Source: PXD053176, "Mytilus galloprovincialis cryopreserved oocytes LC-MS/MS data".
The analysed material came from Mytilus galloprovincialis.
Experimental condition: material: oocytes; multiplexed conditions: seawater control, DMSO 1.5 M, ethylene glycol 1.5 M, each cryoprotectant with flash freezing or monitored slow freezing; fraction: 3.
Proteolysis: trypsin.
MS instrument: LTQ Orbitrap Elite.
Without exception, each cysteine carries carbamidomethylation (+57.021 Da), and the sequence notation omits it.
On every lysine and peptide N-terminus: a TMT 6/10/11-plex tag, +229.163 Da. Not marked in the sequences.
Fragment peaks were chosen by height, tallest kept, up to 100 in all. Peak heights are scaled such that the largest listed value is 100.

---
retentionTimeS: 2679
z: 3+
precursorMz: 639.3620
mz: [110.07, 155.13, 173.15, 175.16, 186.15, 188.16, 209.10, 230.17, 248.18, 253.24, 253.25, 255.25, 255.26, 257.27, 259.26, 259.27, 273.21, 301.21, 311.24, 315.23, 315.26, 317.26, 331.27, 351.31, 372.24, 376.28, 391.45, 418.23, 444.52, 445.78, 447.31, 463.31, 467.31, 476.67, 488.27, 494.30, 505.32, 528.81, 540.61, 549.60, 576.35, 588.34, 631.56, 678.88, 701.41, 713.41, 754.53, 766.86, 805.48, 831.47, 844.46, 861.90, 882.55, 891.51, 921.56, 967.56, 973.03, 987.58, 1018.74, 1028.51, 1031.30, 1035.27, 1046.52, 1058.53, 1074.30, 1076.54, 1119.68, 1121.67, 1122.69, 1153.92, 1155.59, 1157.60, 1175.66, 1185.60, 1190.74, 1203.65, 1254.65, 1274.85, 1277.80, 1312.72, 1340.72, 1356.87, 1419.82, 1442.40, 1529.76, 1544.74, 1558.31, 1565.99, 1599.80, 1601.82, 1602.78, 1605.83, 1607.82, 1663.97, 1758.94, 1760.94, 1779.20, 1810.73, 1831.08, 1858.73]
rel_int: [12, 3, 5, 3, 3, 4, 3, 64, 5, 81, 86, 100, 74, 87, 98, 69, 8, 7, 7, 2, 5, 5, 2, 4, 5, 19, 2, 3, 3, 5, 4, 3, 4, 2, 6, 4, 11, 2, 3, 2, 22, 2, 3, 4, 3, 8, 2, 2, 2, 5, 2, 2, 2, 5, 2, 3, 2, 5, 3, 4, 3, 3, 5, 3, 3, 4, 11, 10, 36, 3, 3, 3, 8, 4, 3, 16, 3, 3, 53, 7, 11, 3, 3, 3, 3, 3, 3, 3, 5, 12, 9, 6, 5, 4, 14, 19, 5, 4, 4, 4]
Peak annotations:
| m/z | ion |
|---|---|
| 376.28 | y1 +K |
| 505.32 | y2 +E |
| 576.35 | y3 +A |
| 713.41 | y4 +H |
| 1058.53 | y7 +ESE |
| 301.21 | b1 +A |
| 372.24 | b2 +A |
| 987.58 | b5 +KEE |
| 494.30 | b5 2+ |
| 1203.65 | b7 +SE |
| 1340.72 | b8 +H |
| 528.81 | b6-H2O 2+ |
| 273.21 | a1 |
| 1312.72 | a8 |
| 110.07 | imm. H |
| 230.17 | tag ion |
Peptide: AAKEESEHAEK, fairly high
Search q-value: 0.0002
From protein: Ferritin (MGAL_10B061171, A0A8B6GDF2)
Observed mass: 1915.064 Da
Order not fixed by the main ion series: K3-E4, S6-E7